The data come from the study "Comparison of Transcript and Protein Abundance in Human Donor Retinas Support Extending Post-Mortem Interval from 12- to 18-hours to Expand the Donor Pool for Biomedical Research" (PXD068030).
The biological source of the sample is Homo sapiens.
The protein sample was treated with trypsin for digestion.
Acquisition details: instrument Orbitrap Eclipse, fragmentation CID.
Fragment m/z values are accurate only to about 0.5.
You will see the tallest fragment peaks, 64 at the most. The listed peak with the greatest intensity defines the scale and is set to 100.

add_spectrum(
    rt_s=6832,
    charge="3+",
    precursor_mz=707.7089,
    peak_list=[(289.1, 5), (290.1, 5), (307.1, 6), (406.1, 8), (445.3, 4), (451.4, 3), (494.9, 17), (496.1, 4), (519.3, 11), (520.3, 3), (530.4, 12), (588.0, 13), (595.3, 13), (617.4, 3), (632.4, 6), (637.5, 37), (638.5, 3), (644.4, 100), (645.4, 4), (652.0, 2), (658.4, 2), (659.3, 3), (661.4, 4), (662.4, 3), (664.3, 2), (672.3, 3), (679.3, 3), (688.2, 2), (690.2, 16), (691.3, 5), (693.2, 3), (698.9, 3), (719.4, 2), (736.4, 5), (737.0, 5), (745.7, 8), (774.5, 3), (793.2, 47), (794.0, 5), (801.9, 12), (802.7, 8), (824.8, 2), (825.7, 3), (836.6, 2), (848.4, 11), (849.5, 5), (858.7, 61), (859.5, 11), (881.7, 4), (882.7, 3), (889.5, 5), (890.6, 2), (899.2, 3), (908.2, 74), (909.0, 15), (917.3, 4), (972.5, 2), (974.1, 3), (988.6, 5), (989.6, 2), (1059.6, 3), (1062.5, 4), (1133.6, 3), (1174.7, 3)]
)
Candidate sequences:
1) [+304.2071]-ELNIDVADVESLLVQC[+57.0215], 99%
Modifications: a TMTpro tag on the N-terminus and carbamidomethylation on C16
Theoretical neutral mass: 2120.0996 Da
Mass error: +2.5 ppm
Share of listed intensity explained: 73%
Bond coverage: 12 of 15
Taxon: Homo sapiens
Measured neutral mass: 2120.105 Da
Annotation: 644.4 b3-NH3+, 908.2 b14++, 858.7 b13++, 793.2 b12-H2O++, 637.5 b9++, 494.9 b6++, 588.0 b8++, 801.9 b12++, 530.4 b7++ or b2-NH3+, 848.4 y7+, 519.3 y4+, 406.1 y3+, 307.1 y2+, 632.4 y5+, 889.5 b5+, 988.6 b6+, 289.1 y2-H2O+, 1062.5 y9+, 645.4 b3-NH3+ iso1, 661.4 b3+, 1174.7 b8+, 774.5 b4+, 520.3 y4+ iso1, 1133.6 y10+, 1059.6 b7+, 719.4 y6+, 989.6 b6+ iso1, 890.6 b5+ iso1